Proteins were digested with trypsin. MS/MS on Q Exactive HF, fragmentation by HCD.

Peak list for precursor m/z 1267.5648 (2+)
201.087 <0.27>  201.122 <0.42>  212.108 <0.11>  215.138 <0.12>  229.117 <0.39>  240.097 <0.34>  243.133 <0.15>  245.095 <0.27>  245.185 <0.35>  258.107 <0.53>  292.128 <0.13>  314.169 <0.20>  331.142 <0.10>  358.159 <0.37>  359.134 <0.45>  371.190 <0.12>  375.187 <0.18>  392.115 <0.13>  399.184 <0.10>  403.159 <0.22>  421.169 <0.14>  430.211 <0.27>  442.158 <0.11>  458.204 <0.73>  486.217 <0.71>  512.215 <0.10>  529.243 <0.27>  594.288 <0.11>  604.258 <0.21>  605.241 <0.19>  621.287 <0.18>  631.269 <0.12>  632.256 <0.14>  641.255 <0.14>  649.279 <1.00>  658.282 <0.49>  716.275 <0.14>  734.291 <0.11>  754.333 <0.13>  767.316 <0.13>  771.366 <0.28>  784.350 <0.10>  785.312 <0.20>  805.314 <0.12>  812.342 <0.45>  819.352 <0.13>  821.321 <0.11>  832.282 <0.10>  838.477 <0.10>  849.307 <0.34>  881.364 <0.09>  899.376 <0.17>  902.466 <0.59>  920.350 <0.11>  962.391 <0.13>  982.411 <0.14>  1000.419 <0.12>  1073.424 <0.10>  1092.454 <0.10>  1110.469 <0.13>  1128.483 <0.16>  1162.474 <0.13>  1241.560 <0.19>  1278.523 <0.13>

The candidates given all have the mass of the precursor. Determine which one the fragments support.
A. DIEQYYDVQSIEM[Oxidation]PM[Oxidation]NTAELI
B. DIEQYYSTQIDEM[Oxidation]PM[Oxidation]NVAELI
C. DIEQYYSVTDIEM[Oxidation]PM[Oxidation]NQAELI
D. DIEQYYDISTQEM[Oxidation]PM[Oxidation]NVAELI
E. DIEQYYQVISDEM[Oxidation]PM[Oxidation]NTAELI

It's B: DIEQYYSTQIDEM[Oxidation]PM[Oxidation]NVAELI. Matches (b and y ions) = 6 for A, 11 for B, 7 for C, 7 for D and 6 for E.

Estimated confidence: 0.99
Peak labels: 245.185 (y2), 902.466 (y8), 229.117 (b2), 358.159 (b3), 486.217 (b4), 649.279 (b5), 812.342 (b6), 899.376 (b7), 1000.419 (b8), 1128.483 (b9), 1241.560 (b10), 631.269 (b5-H2O), 632.256 (b5-NH3), 881.364 (b7-H2O), 982.411 (b8-H2O), 1110.469 (b9-H2O), 201.122 (a2), 621.287 (a5), 784.350 (a6), 314.169 (int(AEL)), 359.134 (int(PM[Oxidation]N)), 371.190 (int(IEQ)), 403.159 (int(EQY-H2O)), 421.169 (int(EQY)), 458.204 (int(PM[Oxidation]NV)), 529.243 (int(PM[Oxidation]NVA)), 658.282 (int(PM[Oxidation]NVAE))